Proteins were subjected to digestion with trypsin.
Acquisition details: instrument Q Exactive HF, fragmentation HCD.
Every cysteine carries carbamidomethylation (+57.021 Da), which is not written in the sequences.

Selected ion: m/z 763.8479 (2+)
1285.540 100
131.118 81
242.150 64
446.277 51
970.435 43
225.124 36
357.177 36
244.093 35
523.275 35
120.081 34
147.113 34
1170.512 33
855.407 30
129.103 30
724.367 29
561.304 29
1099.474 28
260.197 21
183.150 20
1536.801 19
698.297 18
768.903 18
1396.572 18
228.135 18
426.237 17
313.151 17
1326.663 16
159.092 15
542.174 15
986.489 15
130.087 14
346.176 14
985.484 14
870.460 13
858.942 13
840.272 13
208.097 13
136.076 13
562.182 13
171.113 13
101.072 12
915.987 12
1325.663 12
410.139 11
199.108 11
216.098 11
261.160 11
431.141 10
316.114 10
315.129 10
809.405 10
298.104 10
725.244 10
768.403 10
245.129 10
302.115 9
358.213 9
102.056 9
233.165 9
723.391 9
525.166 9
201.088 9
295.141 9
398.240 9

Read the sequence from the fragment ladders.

A precursor at m/z 763.8479 with charge 2+ means a neutral mass of 1525.681 Da.

The y-ion series, read from the C-terminus, with a start of 19.018 (water plus a proton):
y1 147.113: +128.095 = K
y2 260.197: +113.084 = L/I
y3 446.277: +186.080 = W
y4 561.304: +115.027 = D
y5 724.367: +163.063 = Y
y6 855.407: +131.040 = M
y7 970.435: +115.028 = D
y8 1099.474: +129.039 = E
y9 1170.512: +71.038 = A
y10 1285.540: +115.028 = D
What is left from the last y ion to MH+: 241.15 = a gap, perhaps L/I + Q

b series from the N-terminal end, starting value H+ (1.007):
b2 242.150: +241.143 = a gap, perhaps L/I + Q
b3 357.177: +115.027 = D

Sequence with mass gaps: [241.143 Da]DAEDMYDWLK. Read L as L or I.

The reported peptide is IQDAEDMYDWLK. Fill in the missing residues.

241.143 Da is IQ, whose residues add up to 241.143.
Whole peptide: calculated 1525.676 Da, measured 1525.681.

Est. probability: 0.99
Matched peaks: imm Q 101.072; imm E 102.056; y1-H2O 129.103; y1-NH3 130.087; imm Y 136.076; y1 147.113; imm W 159.092; int. AE 201.088; int. QD-CO 216.098; b2-NH3 225.124; b2 242.150; int. QD 244.093; y2 260.197; int. DAE-H2O 298.104; int. DW 302.115; int. QDA 315.129; int. DAE 316.114; b3 357.177; int. DMY 410.139; int. DAED 431.141; y3 446.277; int. DMYD 525.166; y4 561.304; y11-H2O^2+ 698.297; y5 724.367; y6 855.407; y7 970.435; y8 1099.474; y9 1170.512; y10 1285.540; y11-NH3 1396.572